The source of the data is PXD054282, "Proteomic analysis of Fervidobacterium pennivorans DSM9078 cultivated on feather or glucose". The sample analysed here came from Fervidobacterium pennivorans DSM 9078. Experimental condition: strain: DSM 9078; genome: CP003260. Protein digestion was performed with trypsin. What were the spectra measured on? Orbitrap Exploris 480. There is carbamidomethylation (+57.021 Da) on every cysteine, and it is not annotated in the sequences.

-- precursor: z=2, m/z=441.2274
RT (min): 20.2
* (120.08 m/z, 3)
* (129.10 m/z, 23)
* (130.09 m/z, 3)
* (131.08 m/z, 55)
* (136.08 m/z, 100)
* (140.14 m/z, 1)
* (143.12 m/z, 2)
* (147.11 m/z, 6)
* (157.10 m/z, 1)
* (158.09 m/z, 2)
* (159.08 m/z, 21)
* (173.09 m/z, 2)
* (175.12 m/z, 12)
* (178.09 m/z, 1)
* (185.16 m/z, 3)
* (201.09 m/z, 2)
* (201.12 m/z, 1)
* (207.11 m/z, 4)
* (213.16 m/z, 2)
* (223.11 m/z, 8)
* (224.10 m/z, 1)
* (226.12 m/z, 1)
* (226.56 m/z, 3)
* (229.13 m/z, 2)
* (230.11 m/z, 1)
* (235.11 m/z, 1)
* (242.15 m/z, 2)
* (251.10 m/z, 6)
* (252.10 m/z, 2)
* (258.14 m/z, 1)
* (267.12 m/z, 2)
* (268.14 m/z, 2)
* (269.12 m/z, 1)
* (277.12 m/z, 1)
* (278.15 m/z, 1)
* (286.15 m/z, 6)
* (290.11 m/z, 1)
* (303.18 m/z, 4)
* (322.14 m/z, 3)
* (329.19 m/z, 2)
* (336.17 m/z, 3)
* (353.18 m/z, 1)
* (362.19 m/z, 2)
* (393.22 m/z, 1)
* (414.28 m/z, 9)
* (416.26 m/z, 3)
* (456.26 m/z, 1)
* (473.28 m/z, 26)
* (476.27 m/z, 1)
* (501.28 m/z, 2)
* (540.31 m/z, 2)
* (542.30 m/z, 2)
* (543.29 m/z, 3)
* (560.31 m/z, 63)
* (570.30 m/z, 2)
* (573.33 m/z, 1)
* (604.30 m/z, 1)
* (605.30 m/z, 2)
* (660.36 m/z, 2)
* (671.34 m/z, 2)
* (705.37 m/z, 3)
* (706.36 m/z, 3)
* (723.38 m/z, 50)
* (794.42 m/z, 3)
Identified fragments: y1 175.12, y2 303.18, y3 416.26, y4 473.28, y5 560.31, y6 723.38, y6++ 362.19, y7 794.42, b2 159.08, b3 322.14, y1-NH3 158.09, y2-NH3 286.15, y4-NH3 456.26, y5-H2O 542.30, y5-NH3 543.29, y6-H2O 705.37, y6-H2O++ 353.18, a2 131.08, AY-CO internal 207.11, YS-CO internal 223.11, AY internal 235.11, IQ internal 242.15, YS internal 251.10, immonium Y 136.08
Proposed peptide: SAYSGIQR (confident)
Mods: none; Formula: C37H60N12O13; Theoretical neutral mass: 880.4403 Da; Backbone bonds with an ion: 7 of 7; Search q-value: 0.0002; Stretches of unproven order: none